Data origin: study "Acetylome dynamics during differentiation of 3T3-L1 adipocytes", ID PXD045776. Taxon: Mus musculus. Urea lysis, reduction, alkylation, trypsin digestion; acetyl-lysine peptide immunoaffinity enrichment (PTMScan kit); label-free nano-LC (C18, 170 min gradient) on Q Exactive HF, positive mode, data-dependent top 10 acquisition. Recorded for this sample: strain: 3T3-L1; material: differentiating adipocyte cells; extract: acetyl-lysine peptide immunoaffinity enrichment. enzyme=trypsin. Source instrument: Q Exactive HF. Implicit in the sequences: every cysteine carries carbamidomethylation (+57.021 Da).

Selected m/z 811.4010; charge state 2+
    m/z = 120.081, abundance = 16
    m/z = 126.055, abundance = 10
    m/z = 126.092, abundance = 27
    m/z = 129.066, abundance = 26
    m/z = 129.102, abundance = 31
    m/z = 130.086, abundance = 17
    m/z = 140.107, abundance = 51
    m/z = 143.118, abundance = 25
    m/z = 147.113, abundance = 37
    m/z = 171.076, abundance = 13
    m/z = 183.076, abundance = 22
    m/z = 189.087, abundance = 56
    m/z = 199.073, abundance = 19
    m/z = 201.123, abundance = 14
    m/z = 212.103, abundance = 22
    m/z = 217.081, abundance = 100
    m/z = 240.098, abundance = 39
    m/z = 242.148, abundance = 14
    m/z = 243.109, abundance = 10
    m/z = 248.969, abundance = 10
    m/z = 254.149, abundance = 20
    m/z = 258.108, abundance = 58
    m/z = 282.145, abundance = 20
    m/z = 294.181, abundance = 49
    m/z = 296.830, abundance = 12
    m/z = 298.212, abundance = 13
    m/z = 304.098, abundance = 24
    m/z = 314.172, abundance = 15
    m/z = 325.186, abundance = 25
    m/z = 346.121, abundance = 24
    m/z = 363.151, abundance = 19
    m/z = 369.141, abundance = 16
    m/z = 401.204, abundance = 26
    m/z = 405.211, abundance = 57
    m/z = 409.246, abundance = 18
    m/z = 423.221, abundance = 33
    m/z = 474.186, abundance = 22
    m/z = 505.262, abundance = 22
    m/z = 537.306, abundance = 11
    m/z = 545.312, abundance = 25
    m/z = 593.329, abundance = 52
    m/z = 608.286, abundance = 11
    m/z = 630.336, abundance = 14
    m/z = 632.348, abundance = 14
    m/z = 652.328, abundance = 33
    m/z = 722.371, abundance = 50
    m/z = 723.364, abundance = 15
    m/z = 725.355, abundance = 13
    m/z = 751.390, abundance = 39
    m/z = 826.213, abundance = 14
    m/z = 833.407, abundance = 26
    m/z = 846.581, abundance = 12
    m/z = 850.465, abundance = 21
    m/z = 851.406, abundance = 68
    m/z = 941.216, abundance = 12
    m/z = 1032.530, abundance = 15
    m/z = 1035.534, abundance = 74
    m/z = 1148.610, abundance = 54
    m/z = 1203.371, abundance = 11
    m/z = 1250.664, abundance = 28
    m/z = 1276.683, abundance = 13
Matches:
- SEEQLK[+56.0262]EEGIEFK | 0.90
Modifications: propionylation on K6
Formula: C71H112N16O27
Theoretical neutral mass: 1620.7883 Da
Precursor error: -0.5 ppm
Share of listed intensity explained: 57%
Backbone bonds with an ion: 10 of 12
Protein's organism: Mus musculus
Measured neutral mass: 1620.787 Da
Matched peaks:
    m/z = 120.081, abundance = 16, assignment = imm(F)
    m/z = 126.055, abundance = 10, assignment = ?
    m/z = 126.092, abundance = 27, assignment = ?
    m/z = 129.066, abundance = 26, assignment = ?
    m/z = 129.102, abundance = 31, assignment = y1-H2O
    m/z = 130.086, abundance = 17, assignment = y1-NH3
    m/z = 140.107, abundance = 51, assignment = ?
    m/z = 143.118, abundance = 25, assignment = ?
    m/z = 147.113, abundance = 37, assignment = y1
    m/z = 171.076, abundance = 13, assignment = ?
    m/z = 183.076, abundance = 22, assignment = ?
    m/z = 189.087, abundance = 56, assignment = a2
    m/z = 199.073, abundance = 19, assignment = b2-H2O
    m/z = 201.123, abundance = 14, assignment = ?
    m/z = 212.103, abundance = 22, assignment = ?
    m/z = 217.081, abundance = 100, assignment = b2
    m/z = 240.098, abundance = 39, assignment = int. EQ-H2O
    m/z = 242.148, abundance = 14, assignment = int. QL
    m/z = 243.109, abundance = 10, assignment = ?
    m/z = 248.969, abundance = 10, assignment = ?
    m/z = 254.149, abundance = 20, assignment = ?
    m/z = 258.108, abundance = 58, assignment = int. EQ
    m/z = 282.145, abundance = 20, assignment = ?
    m/z = 294.181, abundance = 49, assignment = y2
    m/z = 296.830, abundance = 12, assignment = ?
    m/z = 298.212, abundance = 13, assignment = int. LK[+56.0262]
    m/z = 304.098, abundance = 24, assignment = ?
    m/z = 314.172, abundance = 15, assignment = int. K[+56.0262]E
    m/z = 325.186, abundance = 25, assignment = ?
    m/z = 346.121, abundance = 24, assignment = b3
    m/z = 363.151, abundance = 19, assignment = ?
    m/z = 369.141, abundance = 16, assignment = ?
    m/z = 401.204, abundance = 26, assignment = ?
    m/z = 405.211, abundance = 57, assignment = y3-H2O
    m/z = 409.246, abundance = 18, assignment = ?
    m/z = 423.221, abundance = 33, assignment = y3
    m/z = 474.186, abundance = 22, assignment = b4
    m/z = 505.262, abundance = 22, assignment = ?
    m/z = 537.306, abundance = 11, assignment = ?
    m/z = 545.312, abundance = 25, assignment = ?
    m/z = 593.329, abundance = 52, assignment = y5
    m/z = 608.286, abundance = 11, assignment = ?
    m/z = 630.336, abundance = 14, assignment = y10-NH3^2
    m/z = 632.348, abundance = 14, assignment = ?
    m/z = 652.328, abundance = 33, assignment = ?
    m/z = 722.371, abundance = 50, assignment = y6
    m/z = 723.364, abundance = 15, assignment = ?
    m/z = 725.355, abundance = 13, assignment = ?
    m/z = 751.390, abundance = 39, assignment = ?
    m/z = 826.213, abundance = 14, assignment = ?
    m/z = 833.407, abundance = 26, assignment = y7-H2O
    m/z = 846.581, abundance = 12, assignment = ?
    m/z = 850.465, abundance = 21, assignment = ?
    m/z = 851.406, abundance = 68, assignment = y7
    m/z = 941.216, abundance = 12, assignment = ?
    m/z = 1032.530, abundance = 15, assignment = ?
    m/z = 1035.534, abundance = 74, assignment = y8
    m/z = 1148.610, abundance = 54, assignment = y9
    m/z = 1203.371, abundance = 11, assignment = ?
    m/z = 1250.664, abundance = 28, assignment = ?
    m/z = 1276.683, abundance = 13, assignment = y10